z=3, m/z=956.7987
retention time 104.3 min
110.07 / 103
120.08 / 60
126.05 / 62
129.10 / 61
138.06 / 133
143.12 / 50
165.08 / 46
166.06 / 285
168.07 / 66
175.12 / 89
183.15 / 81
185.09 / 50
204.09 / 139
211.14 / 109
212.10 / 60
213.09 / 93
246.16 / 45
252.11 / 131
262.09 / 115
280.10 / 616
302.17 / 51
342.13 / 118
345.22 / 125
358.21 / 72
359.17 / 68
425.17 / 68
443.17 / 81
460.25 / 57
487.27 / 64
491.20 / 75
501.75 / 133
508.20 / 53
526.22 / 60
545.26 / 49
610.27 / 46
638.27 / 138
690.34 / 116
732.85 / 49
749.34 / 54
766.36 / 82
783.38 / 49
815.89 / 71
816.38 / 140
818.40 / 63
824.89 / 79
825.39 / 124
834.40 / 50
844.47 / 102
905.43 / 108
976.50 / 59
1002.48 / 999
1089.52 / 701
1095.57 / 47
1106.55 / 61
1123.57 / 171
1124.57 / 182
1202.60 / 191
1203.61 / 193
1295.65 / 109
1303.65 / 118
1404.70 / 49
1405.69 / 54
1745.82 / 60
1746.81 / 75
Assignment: (+27.99)-HNPNFKPLFPDETTLSPSQTEDVAR
Confidence: 90%
Alternative assignments: none found
Modifications: formylation on the N-terminus; Elemental formula: C126H190N34O43; Calculated mass: 2867.3726 Da; Matched intensity: 86%; Protein: Sushi domain-containing protein 2 (Susd2, Q9DBX3); Position in protein: 654-678; Protein's organism: Mus musculus; Precursor neutral mass: 2867.374 Da
Ion assignments: 110.07 = Imm-H, 120.08 = Imm-F, 166.06 = b_1+, 175.12 = y_1+, 183.15 = int PL-CO, 185.09 = int SP, 211.14 = int PL, 212.10 = int NP, 213.09 = int PD, 246.16 = y_2+, 252.11 = a_2+, 262.09 = b_2-H2O+, 280.10 = b_2+, 302.17 = int TLS, 342.13 = int PDE, 345.22 = y_3+, 358.21 = int PLF, 359.17 = int PNF, 443.17 = int PDET, 460.25 = y_4+, 487.27 = int PNFK, 491.20 = b_4+, 501.75 = y_9++, 545.26 = y_10++, 610.27 = a_5+, 638.27 = b_5+, 690.34 = y_6+, 732.85 = b_12++, 749.34 = b_6-NH3+, 766.36 = b_6+, 783.38 = b_13++, 815.89 = y_15-H2O++, 816.38 = y_15-NH3++, 818.40 = y_7+, 824.89 = y_15++, 825.39 = b_14-NH3++, 905.43 = y_8+, 976.50 = b_8+, 1002.48 = y_9+, 1089.52 = y_10+, 1095.57 = a_9+, 1106.55 = b_9-NH3+, 1123.57 = b_9+, 1124.57 = b_9+ M+1, 1202.60 = y_11+, 1203.61 = b_10-NH3+, 1303.65 = y_12+, 1404.70 = y_13+, 1405.69 = y_13+ M+1, 1745.82 = y_16+

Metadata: Derived from Mus musculus. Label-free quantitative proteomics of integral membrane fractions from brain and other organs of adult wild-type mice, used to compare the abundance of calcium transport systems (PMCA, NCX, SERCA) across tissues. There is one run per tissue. Recorded for this sample: genotype: wild type; material: kidney; extract: integral membrane fraction (carbonate-extracted); time: adult. Digestion: trypsin.